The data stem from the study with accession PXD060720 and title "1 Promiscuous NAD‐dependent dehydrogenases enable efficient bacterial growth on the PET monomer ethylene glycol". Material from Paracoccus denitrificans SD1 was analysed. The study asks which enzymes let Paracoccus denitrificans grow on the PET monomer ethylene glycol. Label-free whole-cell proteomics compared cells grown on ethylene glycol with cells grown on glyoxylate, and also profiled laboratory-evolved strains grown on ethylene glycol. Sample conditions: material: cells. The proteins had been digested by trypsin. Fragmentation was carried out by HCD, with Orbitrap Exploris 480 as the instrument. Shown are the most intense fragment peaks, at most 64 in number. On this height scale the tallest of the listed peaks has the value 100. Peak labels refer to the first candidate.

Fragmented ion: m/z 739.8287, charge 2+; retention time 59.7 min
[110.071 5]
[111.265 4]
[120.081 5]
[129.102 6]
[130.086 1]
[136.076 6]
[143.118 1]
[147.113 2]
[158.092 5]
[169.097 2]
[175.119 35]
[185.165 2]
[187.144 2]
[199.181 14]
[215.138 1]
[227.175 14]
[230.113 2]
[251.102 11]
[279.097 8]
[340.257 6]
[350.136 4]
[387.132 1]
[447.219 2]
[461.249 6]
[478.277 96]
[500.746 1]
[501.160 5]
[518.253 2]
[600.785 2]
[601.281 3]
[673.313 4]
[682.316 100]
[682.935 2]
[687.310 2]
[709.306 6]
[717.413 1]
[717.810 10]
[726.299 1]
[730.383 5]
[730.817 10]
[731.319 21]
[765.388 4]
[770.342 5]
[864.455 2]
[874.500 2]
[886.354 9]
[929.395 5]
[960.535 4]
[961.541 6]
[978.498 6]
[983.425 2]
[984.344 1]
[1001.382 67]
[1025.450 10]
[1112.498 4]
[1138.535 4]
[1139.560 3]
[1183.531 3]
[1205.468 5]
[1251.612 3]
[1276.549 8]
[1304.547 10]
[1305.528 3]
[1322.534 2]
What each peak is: imm. F 120.081; imm. Y 136.076; y1-NH3 158.092; y1 175.119; a2 251.102; b2 279.097; b3 350.136; y4-NH3 461.249; y4 478.277; b4 501.160; y11 2+ 600.785; y12-H2O 2+ 673.313; y12 2+ 682.316; prec-H2O 2+ 730.817; prec-NH3 2+ 731.319; y7 765.388; y8 864.455; b8 886.354; y9 978.498; b9 1001.382; y10-NH3 1112.498; y11-NH3 1183.531; b11 1205.468; a12 1276.549; b12 1304.547
Interpretation: DYAENVTADFGVR plus a sodium ion in place of a proton (+21.982 Da), site not determined (90%)
Protein's organism: Paracoccus denitrificans